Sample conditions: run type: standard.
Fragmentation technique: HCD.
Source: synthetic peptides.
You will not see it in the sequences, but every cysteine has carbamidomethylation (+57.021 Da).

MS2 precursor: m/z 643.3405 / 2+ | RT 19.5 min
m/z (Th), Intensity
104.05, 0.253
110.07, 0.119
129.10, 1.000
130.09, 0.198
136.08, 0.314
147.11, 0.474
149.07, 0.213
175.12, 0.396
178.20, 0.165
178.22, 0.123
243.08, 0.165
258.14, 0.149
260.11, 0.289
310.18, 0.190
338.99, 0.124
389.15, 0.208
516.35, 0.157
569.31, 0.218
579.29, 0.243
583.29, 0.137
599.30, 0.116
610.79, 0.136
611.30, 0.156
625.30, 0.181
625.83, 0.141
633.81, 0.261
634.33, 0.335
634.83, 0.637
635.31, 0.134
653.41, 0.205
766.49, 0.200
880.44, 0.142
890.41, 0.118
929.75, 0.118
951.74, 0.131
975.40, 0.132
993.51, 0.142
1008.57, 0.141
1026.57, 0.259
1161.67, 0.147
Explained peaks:
  104.05 imm. M
  110.07 imm. H
  129.10 y1-18
  130.09 y1-17
  147.11 y1
  243.08 b2-17
  258.14 y2-17
  260.11 b2
  389.15 b3
  516.35 y4
  569.31 y9-17^2
  634.83 parent-17^2
  653.41 y5
  766.49 y6
  1008.57 y8-18
  1026.57 y8
Best candidate: MQEMLHKIQK - 0.99
Modifications: none
Calculated mass: 1284.6682 Da
Matched intensity: 52%
Neutral mass: 1284.666 Da